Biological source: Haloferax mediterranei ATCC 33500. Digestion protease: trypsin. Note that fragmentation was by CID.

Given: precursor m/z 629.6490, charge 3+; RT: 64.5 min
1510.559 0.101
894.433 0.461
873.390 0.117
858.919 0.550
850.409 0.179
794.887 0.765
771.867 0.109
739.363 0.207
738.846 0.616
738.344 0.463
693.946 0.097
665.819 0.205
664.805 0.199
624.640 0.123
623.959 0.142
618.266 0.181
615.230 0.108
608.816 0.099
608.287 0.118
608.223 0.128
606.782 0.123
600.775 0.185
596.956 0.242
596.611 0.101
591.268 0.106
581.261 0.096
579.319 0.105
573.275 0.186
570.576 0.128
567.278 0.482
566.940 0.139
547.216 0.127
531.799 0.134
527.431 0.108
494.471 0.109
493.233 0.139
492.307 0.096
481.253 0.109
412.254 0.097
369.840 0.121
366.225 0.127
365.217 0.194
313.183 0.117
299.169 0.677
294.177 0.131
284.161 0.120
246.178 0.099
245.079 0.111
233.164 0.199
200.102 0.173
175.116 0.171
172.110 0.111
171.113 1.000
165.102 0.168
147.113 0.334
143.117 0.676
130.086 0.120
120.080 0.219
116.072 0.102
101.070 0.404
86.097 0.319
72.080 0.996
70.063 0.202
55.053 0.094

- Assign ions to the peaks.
  - 171.113: b2
- 72.080: immonium V
- 794.887: y12²⁺
- 299.169: b3
- 143.117: a2
- 738.846: y11²⁺ M+1
- 858.919: y13²⁺
- 738.344: y11²⁺
- 894.433: y14²⁺
- 101.070: immonium Q
- 147.113: y1
- 86.097: immonium L/I
- 120.080: immonium F
- 664.805: y10²⁺
- 365.217: y3
- 600.775: y9²⁺
- 850.409: y13-NH3²⁺
- 200.102: int(AQ)
- 294.177: y2
- 130.086: y1-NH3
- 412.254: b4

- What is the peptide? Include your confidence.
  * VAQLFQEEERYEAFK	secure

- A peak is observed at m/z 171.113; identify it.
  The signal at m/z 171.113 corresponds to b2, namely the first 2 residues (VA), charge 1+.